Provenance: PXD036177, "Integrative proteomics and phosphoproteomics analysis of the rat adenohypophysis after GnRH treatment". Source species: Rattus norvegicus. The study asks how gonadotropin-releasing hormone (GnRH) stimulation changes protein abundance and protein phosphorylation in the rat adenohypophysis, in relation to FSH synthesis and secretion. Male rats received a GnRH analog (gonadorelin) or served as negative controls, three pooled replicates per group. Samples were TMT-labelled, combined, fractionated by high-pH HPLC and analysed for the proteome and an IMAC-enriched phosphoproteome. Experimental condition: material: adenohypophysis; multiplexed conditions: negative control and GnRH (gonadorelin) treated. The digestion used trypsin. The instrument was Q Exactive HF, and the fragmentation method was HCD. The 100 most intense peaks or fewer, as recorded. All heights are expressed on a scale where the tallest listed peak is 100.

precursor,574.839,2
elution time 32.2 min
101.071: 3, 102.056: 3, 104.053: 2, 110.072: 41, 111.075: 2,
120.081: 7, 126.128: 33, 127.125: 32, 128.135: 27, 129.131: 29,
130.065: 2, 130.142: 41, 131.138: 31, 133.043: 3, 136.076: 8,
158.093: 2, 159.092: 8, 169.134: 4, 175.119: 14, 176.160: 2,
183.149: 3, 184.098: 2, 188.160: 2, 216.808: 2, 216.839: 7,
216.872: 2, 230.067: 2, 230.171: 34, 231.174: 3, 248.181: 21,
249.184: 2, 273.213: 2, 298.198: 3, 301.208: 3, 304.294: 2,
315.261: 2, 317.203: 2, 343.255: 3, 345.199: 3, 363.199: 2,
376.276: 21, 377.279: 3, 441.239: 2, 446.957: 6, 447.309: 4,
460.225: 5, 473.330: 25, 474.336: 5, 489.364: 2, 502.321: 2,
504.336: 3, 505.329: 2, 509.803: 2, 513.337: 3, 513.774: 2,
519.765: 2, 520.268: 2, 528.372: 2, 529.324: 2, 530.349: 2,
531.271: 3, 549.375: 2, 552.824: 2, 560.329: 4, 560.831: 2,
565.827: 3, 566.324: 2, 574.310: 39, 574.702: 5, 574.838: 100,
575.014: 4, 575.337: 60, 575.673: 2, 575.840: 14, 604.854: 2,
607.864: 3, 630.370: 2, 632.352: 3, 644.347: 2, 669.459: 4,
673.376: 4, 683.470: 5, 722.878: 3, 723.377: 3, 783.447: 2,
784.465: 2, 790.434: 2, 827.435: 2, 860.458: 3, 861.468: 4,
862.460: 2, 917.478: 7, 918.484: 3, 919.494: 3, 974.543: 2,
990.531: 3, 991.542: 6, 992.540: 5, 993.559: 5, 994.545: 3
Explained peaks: 175.119 = y1 +R; 317.203 = b1 +(tmt)-S; 790.434 = b5; 861.468 = b6 +A; 974.543 = b7 +L; 158.093 = y1-NH3; 565.827 = precursor-H2O++; 574.838 = precursor++; 133.043 = C(cam) immonium; 230.171 = cleaved tag; 126.128 = tag reporter; 127.125 = tag reporter; 128.135 = tag reporter; 129.131 = tag reporter; 130.142 = tag reporter; 131.138 = tag reporter; 231.174 = cleaved tag M+1; 566.324 = precursor-H2O++ M+1; 575.337 = precursor++ M+1; 575.840 = precursor++ M+2
Candidates, best first:
1. (tmt)-SLVC(cam)TALR - 90%
Modifications: a TMT 6/10/11-plex tag on the N-terminus and carbamidomethylation on C4
Monoisotopic mass: 1147.6586 Da
Share of listed intensity explained: 54%
Bond coverage: 4 of 7
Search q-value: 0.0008
Protein match: Fibroblast growth factor (Acidic) intracellular binding protein, isoform CRA_d (Fibp, A6HZ60)
Taxon: Rattus norvegicus
Observed mass: 1147.663 Da